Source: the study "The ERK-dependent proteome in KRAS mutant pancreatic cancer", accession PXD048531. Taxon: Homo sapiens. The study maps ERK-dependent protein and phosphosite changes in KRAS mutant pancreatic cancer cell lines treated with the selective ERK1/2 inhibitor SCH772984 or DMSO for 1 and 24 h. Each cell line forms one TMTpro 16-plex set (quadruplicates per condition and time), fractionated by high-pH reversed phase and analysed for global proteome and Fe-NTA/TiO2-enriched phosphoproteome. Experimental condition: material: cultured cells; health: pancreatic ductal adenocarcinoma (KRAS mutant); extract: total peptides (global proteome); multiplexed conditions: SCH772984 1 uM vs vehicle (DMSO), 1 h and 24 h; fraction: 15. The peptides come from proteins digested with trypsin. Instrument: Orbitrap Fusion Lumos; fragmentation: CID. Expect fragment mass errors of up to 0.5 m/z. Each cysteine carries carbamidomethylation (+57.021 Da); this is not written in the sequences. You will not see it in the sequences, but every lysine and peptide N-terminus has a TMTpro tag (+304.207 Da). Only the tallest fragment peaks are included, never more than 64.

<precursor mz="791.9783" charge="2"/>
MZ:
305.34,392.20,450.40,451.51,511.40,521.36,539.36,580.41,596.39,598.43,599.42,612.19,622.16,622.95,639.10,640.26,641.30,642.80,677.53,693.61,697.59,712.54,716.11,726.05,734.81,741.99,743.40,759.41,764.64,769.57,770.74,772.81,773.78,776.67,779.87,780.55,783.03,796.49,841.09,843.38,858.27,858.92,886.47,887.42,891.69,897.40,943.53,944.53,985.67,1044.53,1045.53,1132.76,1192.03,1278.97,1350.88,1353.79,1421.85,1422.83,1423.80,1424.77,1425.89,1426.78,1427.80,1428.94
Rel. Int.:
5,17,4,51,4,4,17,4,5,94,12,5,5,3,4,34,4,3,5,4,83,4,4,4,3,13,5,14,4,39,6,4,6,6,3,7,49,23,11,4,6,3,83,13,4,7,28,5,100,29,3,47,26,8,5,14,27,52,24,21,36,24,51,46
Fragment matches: 985.67 = b6+ | 598.43 = y2+ | 886.47 = b5+ | 697.59 = y3+ | 451.51 = y1+ | 783.03 = parent-H2O++ | 1132.76 = b7+ | 769.57 = b4-H2O+ | 640.26 = b3+ | 1044.53 = y6+ | 943.53 = y5+ | 1192.03 = y7+ | 796.49 = y4+ | 539.36 = b2+ | 392.20 = b1+ | 759.41 = a4+ | 887.42 = b5+ isotope | 599.42 = y2+ isotope | 770.74 = b4-H2O+ isotope | 944.53 = y5+ isotope | 596.39 = y7++ | 521.36 = b2-H2O+ | 641.30 = b3+ isotope | 511.40 = a2+ | 580.41 = y2-H2O+ | 1045.53 = y6+ isotope
Best hit: SFTFVVFK (confidence 99%)
Mods: only the fixed ones; Precursor mass error: +0.3 ppm; Share of listed intensity explained: 64%; Cleavages seen: 7 of 7; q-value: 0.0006; Protein's organism: Homo sapiens; Observed mass: 1581.942 Da; Order not shown by the fragments: none